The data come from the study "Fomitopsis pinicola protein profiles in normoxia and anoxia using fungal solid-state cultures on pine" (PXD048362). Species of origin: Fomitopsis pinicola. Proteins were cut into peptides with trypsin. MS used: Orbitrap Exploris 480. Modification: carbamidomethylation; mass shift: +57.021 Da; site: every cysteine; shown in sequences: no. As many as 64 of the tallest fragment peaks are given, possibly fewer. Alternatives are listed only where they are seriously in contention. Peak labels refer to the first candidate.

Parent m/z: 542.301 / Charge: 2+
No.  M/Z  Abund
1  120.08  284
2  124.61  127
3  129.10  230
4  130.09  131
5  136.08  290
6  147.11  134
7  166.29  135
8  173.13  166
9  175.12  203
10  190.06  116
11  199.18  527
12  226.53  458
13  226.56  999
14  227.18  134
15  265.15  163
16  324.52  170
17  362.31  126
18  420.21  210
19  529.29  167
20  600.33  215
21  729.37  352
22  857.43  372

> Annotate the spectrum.
175.12 (y1), 529.29 (y4), 265.15 (y4++), 600.33 (y5), 729.37 (y6), 857.43 (y7), 227.18 (b2), 420.21 (y7-H2O++), 199.18 (a2)

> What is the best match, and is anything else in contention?
1. LLQEAPWAR (confident)

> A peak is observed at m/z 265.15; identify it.
m/z 265.15 = y4++; the last 4 residues (PWAR), charge 2+.

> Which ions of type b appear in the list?
b2.